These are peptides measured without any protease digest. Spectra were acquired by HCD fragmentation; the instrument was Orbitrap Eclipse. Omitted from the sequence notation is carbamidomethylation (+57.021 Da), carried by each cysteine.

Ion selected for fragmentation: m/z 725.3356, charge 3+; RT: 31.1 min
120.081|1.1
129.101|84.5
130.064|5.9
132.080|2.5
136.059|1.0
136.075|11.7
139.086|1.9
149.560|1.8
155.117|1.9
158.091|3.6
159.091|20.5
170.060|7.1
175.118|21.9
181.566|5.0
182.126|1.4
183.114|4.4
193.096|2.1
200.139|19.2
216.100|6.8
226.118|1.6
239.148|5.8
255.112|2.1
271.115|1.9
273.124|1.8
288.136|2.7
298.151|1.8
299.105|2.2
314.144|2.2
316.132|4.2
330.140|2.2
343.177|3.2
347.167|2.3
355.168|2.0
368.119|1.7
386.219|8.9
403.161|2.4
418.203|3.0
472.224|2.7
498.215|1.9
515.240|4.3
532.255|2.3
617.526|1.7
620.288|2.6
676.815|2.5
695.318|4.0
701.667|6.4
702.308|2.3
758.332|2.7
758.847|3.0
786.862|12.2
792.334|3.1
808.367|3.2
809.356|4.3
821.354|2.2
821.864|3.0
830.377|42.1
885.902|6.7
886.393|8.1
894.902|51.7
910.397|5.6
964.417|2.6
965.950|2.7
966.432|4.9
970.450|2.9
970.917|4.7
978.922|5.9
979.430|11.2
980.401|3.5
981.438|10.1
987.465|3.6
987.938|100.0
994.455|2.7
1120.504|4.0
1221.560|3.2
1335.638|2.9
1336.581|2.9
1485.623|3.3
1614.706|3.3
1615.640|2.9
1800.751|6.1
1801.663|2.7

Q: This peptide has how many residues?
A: The peptide has 19 residues.

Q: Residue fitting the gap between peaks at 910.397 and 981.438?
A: Gap of 71.041 observed, consistent with residue mass 71.037 for alanine (A).

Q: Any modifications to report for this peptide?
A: Negative.

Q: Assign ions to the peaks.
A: 136.075 is immonium Y | 158.091 is y1-NH3 | 159.091 is immonium W | 175.118 is y1 | 182.126 is b2-H2O | 183.114 is b2-NH3 | 200.139 is b2 | 273.124 is y2-NH3 | 288.136 is internal WE-CO | 316.132 is internal WE | 330.140 is y3-NH3 | 347.167 is y3 | 386.219 is b3 | 403.161 is internal WES | 418.203 is y4 | 532.255 is y5 | 676.815 is y12++ | 695.318 is y6 | 786.862 is y14++ | 792.334 is y7-NH3 | 809.356 is y7 | 821.864 is y15-NH3++ | 830.377 is y15++ | 885.902 is y16-H2O++ | 886.393 is y16-NH3++ | 894.902 is y16++ | 910.397 is y8 | 964.417 is y9-NH3 | 978.922 is y17-H2O++ | 979.430 is y17-NH3++ | 981.438 is y9 | 987.938 is y17++ | 1120.504 is y10-NH3 | 1221.560 is y11-NH3

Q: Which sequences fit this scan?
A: {"AKWESGYNTRATNYNAGDR": 0.99}

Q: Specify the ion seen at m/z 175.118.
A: The signal at m/z 175.118 is annotated y1: the last residue (R), charge 1+.